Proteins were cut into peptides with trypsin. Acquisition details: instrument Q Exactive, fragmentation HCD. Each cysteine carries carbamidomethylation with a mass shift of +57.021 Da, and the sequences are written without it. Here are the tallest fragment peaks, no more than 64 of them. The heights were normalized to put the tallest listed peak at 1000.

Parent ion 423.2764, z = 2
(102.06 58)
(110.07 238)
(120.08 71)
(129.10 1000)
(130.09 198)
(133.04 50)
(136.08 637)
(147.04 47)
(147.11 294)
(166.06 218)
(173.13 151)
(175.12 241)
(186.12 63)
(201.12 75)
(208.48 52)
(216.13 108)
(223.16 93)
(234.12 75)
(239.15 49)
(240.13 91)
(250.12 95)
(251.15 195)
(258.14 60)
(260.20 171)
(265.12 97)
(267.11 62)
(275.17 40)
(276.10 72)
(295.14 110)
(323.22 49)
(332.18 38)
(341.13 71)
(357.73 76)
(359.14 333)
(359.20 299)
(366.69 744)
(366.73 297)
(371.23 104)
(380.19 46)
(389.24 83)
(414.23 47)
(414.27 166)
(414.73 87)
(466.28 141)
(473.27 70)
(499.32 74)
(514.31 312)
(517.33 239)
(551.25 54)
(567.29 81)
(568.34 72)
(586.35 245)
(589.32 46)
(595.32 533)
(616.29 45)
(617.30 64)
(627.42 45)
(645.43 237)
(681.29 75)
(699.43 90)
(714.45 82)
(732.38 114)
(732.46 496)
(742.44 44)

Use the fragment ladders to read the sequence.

Since the precursor at m/z 423.2764 has charge 2+, its neutral mass is 844.538 Da.

y series, C-terminal end first, starting from the mass of water plus a proton (19.018):
y1 147.11: +128.09 = K
y2 260.20: +113.09 = L/I
y3 389.24: +129.04 = E
y4 517.33: +128.09 = K
y5 645.43: +128.10 = K
y6 732.46: +87.03 = S
Last y ion to whole peptide (MH+): 113.09 = L/I

We read the b series from the N-terminus, starting from a proton (1.007):
b2 201.12: +200.11 = a gap that could be L/I + S, or T + V
b? 586.35: +385.23 = a gap, not read here
b? 699.43: +113.08 = L/I
From the last b ion to the whole peptide (MH+ - H2O): 128.10 = K

The peptide LSKKELK is the match, with a theoretical mass of 844.538 Da. Caveat: nothing in these steps tells L from I.

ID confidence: 0.99
Fragment matches: immonium E at 102.06 | y1-H2O at 129.10 | y1-NH3 at 130.09 | y1 at 147.11 | a2 at 173.13 | b2 at 201.12 | y2 at 260.20 | y5^2 at 323.22 | y6-H2O^2 at 357.73 | y6^2 at 366.73 | y3-H2O at 371.23 | y3 at 389.24 | precursor-H2O^2 at 414.27 | int SKKE at 473.27 | y4-H2O at 499.32 | y4 at 517.33 | b5-H2O at 568.34 | b5 at 586.35 | y5-H2O at 627.42 | y5 at 645.43 | b6 at 699.43 | y6-H2O at 714.45 | y6 at 732.46